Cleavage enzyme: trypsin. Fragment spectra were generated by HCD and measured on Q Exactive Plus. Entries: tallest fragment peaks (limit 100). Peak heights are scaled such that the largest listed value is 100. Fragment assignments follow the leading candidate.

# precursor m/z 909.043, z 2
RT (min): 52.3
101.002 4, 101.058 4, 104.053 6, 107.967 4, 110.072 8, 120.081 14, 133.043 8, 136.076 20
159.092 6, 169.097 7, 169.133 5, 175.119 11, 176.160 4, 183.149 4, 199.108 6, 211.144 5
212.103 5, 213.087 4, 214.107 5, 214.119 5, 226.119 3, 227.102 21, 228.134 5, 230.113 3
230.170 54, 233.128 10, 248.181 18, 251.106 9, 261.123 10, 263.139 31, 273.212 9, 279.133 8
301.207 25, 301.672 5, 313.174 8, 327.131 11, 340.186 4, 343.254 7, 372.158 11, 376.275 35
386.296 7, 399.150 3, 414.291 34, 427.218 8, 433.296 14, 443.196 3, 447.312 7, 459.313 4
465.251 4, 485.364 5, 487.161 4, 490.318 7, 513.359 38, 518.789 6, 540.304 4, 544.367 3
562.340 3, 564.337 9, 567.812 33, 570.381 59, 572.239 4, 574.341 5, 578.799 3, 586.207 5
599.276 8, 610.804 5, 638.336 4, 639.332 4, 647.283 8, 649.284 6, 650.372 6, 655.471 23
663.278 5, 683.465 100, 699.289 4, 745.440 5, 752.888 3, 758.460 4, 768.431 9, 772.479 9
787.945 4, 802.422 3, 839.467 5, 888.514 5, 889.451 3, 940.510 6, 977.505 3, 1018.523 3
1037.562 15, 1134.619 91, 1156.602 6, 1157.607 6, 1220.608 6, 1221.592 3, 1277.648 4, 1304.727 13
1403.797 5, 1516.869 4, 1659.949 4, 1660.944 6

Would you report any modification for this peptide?
Yes, the peptide carries a TMT 6/10/11-plex tag on the N-terminus and a TMT 6/10/11-plex tag on K14.

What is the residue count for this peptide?
It has 14 residues.

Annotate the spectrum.
- y1, 376.275
- y2, 433.296
- y3, 564.337
- y5, 768.431
- y6, 839.467
- y7, 940.510
- y8, 1037.562
- y9, 1134.619
- y9(2+), 567.812
- y11, 1304.727
- y12, 1403.797
- y13, 1516.869
- b1, 301.207
- b2, 414.291
- b3, 513.359
- b4, 570.381
- b5, 683.465
- a1, 273.212
- a2, 386.296
- a3, 485.364
- a5, 655.471
- int LP-28, 183.149
- int PT, 199.108
- int LP, 211.144
- int TAG-18, 212.103
- int TAG, 230.113
- immonium M, 104.053
- immonium F, 120.081
- whole tag, 230.170

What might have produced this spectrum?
{"(tmt)-ALVGLPPTAGFMGK(tmt)": 0.99}

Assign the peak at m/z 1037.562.
The peak at m/z 1037.562 is y8: the last 8 residues (PTAGFMGK), charge 1+.